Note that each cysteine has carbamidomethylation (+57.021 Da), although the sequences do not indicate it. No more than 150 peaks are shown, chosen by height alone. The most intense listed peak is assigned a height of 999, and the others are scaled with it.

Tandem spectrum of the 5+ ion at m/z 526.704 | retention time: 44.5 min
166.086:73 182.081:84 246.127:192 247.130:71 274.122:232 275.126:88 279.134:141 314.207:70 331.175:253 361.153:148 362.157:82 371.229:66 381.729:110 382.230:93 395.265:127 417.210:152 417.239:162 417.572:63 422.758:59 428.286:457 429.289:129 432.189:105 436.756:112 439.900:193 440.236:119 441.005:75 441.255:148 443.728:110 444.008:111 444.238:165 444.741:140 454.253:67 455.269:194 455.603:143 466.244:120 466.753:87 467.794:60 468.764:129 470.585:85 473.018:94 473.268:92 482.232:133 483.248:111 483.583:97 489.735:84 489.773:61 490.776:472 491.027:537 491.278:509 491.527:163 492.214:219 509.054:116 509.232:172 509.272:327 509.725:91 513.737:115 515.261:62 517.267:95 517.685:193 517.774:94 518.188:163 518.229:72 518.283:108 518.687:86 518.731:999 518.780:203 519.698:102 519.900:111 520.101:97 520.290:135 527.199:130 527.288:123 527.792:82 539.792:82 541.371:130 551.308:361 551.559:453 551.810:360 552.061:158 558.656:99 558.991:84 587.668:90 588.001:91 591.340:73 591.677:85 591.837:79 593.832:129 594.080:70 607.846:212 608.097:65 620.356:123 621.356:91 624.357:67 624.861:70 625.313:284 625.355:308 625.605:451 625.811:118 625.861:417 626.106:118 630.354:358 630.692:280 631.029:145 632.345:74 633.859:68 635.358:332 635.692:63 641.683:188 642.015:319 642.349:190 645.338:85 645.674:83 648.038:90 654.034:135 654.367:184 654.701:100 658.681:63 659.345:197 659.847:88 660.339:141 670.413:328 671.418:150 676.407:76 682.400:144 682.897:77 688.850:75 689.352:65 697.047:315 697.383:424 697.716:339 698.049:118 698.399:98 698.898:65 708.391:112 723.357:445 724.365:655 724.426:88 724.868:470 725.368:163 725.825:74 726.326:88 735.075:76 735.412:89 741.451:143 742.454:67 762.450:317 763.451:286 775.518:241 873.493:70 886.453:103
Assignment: AVPRRRSGLAEAVPVGGSQAELPKAL
Confidence: good
Could also be: none close
PTMs: none; Formula: C114H197N37O34; Theoretical neutral mass: 2628.4824 Da; Explained intensity: 21%; Bond coverage: 7 of 25; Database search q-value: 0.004; Source protein: Uncharacterized protein (CHLRE_09g396800v5, A0A2K3DD56); Position in protein: 346-371; Species: Chlamydomonas reinhardtii; Precursor neutral mass: 2628.484 Da
Peak annotations: 428.286 y4 | 697.383 b21+++ iso1 | 630.354 b19+++ | 697.716 b21+++ iso2 | 670.413 y6 | 697.047 b21+++ | 630.692 b19+++ iso1 | 455.269 b13+++ | 654.367 b20+++ iso1 | 671.418 y6 iso1 | 631.029 b19+++ iso2 | 682.400 b13++ | 455.603 b13+++ iso1 | 741.451 y7 | 654.034 b20+++ | 541.371 y5 | 429.289 y4 iso1 | 698.049 b21+++ iso3 | 654.701 b20+++ iso2 | 558.656 b17+++ | 588.001 b18+++ iso1 | 587.668 b18+++ | 724.426 y7-NH3 | 558.991 b17+++ iso1 | 682.897 b13++ iso1 | 624.861 b12-NH3++ iso1 | 314.207 y3-NH3 | 633.859 y13++ | 624.357 b12-NH3++ | 742.454 y7 iso1 | 371.229 y7++

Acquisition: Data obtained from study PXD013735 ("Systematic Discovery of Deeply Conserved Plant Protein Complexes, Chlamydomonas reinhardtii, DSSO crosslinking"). The biological source of the sample is Chlamydomonas reinhardtii. Sample details: run type: fraction series; strain: UTEX 90; material: whole-cell native extract; treatment: DSSO crosslinking (0.5 mM, 1 hour); extract: size exclusion chromatography fraction of native extract; fraction: SEC fraction 14. Peptides were generated by digestion with chymotrypsin. Instrument: Orbitrap Fusion Lumos (fragmentation by CID).